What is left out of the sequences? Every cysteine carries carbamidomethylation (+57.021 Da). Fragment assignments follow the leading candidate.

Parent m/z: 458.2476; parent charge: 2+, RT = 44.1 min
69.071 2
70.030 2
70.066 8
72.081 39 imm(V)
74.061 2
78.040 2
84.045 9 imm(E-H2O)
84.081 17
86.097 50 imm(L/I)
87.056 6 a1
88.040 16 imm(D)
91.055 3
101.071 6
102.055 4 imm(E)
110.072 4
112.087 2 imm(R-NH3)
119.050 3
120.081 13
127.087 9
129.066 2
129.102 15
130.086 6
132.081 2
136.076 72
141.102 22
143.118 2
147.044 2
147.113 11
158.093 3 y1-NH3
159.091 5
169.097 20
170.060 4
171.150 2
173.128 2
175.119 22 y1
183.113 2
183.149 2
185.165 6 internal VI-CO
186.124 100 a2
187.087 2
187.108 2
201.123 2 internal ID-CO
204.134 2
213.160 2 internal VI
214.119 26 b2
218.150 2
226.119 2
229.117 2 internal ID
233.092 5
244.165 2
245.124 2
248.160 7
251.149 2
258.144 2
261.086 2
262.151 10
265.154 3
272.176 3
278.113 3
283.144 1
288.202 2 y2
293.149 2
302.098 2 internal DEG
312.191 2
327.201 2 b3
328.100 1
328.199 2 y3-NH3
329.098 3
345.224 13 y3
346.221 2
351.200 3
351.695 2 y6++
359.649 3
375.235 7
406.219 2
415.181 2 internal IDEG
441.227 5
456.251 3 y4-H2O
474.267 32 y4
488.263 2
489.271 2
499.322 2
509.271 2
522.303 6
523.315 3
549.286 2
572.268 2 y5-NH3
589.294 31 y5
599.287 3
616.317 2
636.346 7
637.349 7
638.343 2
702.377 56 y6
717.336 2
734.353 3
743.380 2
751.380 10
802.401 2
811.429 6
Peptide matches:
1. NVIDEGIR: 99%
Modifications: none
Theoretical neutral mass: 914.4821 Da
Precursor error: -1.6 ppm
Backbone bonds with an ion: 6 of 7
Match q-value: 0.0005
Probable second peptide in the scan: LWQHFGK (2+), giving 147.11 y1, 204.13 y2, 351.20 y3, 488.26 y4, 616.32 y5, 802.40 y6

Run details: The sample was obtained from Segatella baroniae B14. Sample conditions: strain: B14; material: cells; medium: M2-B. Proteins were cut into peptides with trypsin. The instrument was Q Exactive HF, and the fragmentation method was HCD.